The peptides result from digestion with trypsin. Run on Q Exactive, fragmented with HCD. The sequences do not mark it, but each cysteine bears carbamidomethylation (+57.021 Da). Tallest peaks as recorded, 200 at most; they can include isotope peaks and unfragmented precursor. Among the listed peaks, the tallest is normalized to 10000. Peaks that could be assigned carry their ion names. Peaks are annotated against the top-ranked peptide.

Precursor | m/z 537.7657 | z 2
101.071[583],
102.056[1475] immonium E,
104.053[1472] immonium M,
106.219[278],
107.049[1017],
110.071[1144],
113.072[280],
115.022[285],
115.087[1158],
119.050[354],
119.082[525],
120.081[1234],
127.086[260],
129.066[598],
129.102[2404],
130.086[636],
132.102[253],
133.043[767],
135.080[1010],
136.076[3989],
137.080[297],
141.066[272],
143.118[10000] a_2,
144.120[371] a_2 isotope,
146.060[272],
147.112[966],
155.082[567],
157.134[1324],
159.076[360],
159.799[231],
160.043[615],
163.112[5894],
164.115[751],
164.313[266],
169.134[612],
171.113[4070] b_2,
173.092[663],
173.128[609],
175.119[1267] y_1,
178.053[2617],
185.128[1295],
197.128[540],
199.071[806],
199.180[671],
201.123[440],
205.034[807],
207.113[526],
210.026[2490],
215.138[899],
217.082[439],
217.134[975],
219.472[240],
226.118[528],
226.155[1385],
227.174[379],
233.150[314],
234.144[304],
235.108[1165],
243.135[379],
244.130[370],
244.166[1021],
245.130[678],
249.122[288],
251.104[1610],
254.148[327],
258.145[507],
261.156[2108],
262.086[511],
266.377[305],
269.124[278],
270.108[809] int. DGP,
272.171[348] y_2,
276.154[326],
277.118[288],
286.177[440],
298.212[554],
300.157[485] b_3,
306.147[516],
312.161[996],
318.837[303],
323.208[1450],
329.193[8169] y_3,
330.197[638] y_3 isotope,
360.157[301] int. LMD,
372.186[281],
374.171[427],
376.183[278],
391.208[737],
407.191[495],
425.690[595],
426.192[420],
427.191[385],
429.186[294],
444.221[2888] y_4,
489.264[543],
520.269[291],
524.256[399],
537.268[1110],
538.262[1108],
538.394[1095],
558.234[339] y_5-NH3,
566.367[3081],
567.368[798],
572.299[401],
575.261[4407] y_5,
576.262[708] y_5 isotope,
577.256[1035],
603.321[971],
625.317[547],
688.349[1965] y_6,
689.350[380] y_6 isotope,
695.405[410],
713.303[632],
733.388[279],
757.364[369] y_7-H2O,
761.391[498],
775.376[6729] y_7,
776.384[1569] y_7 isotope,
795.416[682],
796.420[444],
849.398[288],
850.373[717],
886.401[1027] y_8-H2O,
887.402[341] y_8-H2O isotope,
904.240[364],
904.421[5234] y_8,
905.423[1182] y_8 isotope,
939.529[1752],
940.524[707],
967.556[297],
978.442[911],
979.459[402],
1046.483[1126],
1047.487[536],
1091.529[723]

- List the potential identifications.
  - GLESLMDGPR, high, 99%

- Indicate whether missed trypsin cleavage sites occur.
  No site was missed.

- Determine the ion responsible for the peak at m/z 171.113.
  At m/z 171.113: b_2, corresponding to the first 2 residues (GL), charge 1+.

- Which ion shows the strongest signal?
  Peak at m/z 143.118, assigned a_2: the first 2 residues (GL), charge 1+, minus CO.